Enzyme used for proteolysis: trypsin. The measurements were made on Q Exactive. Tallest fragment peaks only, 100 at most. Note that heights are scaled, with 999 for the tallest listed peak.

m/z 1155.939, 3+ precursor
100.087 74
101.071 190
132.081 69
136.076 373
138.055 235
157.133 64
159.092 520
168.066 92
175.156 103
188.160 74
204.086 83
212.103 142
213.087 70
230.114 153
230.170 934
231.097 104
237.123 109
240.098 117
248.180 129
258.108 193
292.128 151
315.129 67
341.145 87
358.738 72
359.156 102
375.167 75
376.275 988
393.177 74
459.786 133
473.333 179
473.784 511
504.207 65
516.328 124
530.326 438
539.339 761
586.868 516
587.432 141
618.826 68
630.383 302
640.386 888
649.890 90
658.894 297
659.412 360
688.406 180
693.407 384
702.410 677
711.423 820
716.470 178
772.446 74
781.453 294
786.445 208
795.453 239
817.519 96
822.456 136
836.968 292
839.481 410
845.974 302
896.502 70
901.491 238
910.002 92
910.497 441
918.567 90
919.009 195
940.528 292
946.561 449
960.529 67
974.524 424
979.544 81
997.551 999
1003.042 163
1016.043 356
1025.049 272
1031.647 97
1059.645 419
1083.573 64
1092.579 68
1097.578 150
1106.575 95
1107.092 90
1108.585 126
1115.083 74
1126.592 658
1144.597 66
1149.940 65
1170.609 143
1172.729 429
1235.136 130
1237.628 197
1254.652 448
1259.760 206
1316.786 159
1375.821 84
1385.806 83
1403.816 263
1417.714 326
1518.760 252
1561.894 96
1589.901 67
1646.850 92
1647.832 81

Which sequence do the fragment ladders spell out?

The neutral mass calculated from the precursor m/z 1155.939 and charge 3+ is 3464.795 Da.

y series, C-terminal end first, starting from the mass of water plus a proton (19.018):
y1 376.275: +357.257 = K(+229.16)
y2 539.339: +163.064 = Y
y3 640.386: +101.047 = T
y4 711.423: +71.037 = A
y5 839.481: +128.058 = Q
y6 940.528: +101.047 = T
y7 997.551: +57.023 = G
y8 1126.592: +129.041 = E
y9 1254.652: +128.060 = Q
y10 1417.714: +163.062 = Y
y11 1518.760: +101.046 = T
The whole peptide (MH+) lies 1947.04 above the last y ion, matching a stretch of undetermined residues

b ladder from the N-terminus, baseline proton = 1.007:
b1 587.432: +586.425 = K(+229.16) with the terminal +229.16
b2 716.470: +129.038 = E
b3 817.519: +101.049 = T
b4 946.561: +129.042 = E
b5 1059.645: +113.084 = L/I
b6 1172.729: +113.084 = L/I
b7 1259.760: +87.031 = S
b8 1316.786: +57.026 = G
b9 1403.816: +87.030 = S
b10 1589.901: +186.085 = W

Across the two ladders, b 1589.901 to the complement of y 1518.760: 358.15 = a stretch of undetermined residues

These singly charged ions give only part of the sequence: [TMT6plex]-K[TMT6plex]ETELLSGSW{358.15}TYQEGTQATYK[TMT6plex]. I and L are not distinguished.

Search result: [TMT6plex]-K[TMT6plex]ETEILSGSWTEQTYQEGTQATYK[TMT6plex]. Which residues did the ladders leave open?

TEQ accounts for the 358.15 gap (calc. 358.149).
Its calculated mass is 3464.792 Da, and the precursor gives 3464.795.

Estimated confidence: near certain
Ion assignments:
376.275 y1
539.339 y2
640.386 y3
711.423 y4
839.481 y5
940.528 y6
997.551 y7
1126.592 y8
1254.652 y9
1417.714 y10
1518.760 y11
587.432 b1
716.470 b2
358.738 b2++
817.519 b3
946.561 b4
473.784 b4++
1059.645 b5
530.326 b5++
1172.729 b6
586.868 b6++
1259.760 b7
630.383 b7++
1316.786 b8
658.894 b8++
1403.816 b9
702.410 b9++
1589.901 b10
795.453 b10++
845.974 b11++
910.497 b12++
974.524 b13++
1025.049 b14++
1106.575 b15++
1170.609 b16++
1235.136 b17++
693.407 y4-H2O
822.456 y5-NH3
979.544 y7-H2O
1108.585 y8-H2O
1237.628 y9-NH3
618.826 y9-H2O++
649.890 b8-H2O++
1385.806 b9-H2O
786.445 b10-H2O++
836.968 b11-H2O++
901.491 b12-H2O++
1016.043 b14-H2O++
1097.578 b15-H2O++
918.567 a4
1031.647 a5
1375.821 a9
1561.894 a10
1149.940 precursor-H2O+++
212.103 internal QT-H2O
213.087 internal ET-H2O
230.114 internal QT
231.097 internal ET
240.098 internal EQ-H2O
258.108 internal EQ
292.128 internal YQ
315.129 internal QEG
341.145 internal TEQ-H2O
359.156 internal TEQ
375.167 internal SWT
393.177 internal QTY
504.207 internal SWTE
101.071 imm(Q)
136.076 imm(Y)
159.092 imm(W)
230.170 whole tag